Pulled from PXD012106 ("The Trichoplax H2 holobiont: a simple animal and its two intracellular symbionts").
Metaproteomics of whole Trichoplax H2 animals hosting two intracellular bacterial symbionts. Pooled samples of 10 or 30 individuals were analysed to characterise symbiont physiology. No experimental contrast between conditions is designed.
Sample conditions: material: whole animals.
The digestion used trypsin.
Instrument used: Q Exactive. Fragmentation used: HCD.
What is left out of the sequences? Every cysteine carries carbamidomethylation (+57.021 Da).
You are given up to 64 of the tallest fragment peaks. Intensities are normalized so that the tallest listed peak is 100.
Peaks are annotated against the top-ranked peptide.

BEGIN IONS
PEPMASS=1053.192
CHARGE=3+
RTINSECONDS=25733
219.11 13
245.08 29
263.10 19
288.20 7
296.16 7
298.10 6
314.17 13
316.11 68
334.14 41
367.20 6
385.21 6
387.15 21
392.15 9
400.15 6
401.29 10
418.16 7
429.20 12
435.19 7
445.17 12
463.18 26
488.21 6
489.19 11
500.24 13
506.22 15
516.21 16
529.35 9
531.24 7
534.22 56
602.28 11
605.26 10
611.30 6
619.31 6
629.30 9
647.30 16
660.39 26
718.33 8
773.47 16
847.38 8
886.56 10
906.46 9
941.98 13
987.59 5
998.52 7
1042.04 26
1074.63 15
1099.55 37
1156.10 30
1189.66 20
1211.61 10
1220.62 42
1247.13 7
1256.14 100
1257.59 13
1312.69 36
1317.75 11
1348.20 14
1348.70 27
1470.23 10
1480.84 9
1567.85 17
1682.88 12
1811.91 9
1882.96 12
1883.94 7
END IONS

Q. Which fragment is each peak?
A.
y22^2+: 1256.14
DEA internal: 316.11
b5: 534.22
y21^2+: 1220.62
b3: 334.14
y19^2+: 1099.55
y23^2+: 1312.69
y20^2+: 1156.10
DE internal: 245.08
y24^2+ isotope: 1348.70
y18^2+: 1042.04
y5: 660.39
b4: 463.18
y10: 1189.66
FD internal: 263.10
y13: 1567.85
y6: 773.47
b6: 647.30
b5-H2O: 516.21
a5: 506.22
y9: 1074.63
y24^2+: 1348.20
y16^2+: 941.98
b12-H2O: 1257.59
b2: 219.11
EAI internal: 314.17
y14: 1682.88
DEAI internal: 429.20
b4-H2O: 445.17
y16: 1882.96
y11: 1317.75
y3: 401.29
y7: 886.56
y26^2+: 1470.23
y21-H2O^2+: 1211.61
b6-H2O: 629.30
y15^2+: 906.46
y15: 1811.91
FDE internal: 392.15
y4: 529.35
b7: 718.33
b8: 847.38
a4: 435.19
y22-H2O^2+: 1247.13
y17^2+: 998.52
y2: 288.20
EAI-H2O internal: 296.16
DEA-H2O internal: 298.10
a6: 619.31
EAIA internal: 385.21
y8: 987.59

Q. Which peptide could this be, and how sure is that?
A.
1. AFDEAIAELDSLAEDSYKDSTLIMQLLR	99%

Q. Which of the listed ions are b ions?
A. b2, b3, b4, b5, b6, b7 and b8.

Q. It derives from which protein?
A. 14-3-3 protein epsilon (TRIADDRAFT_63383, B3S6H3, Trichoplax adhaerens), residues 198 to 225.

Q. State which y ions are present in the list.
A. y2, y3, y4, y5, y6, y7, y8, y9, y10, y11, y13, y14, y15, y16, y17, y18, y19, y20, y21, y22, y23, y24 and y26.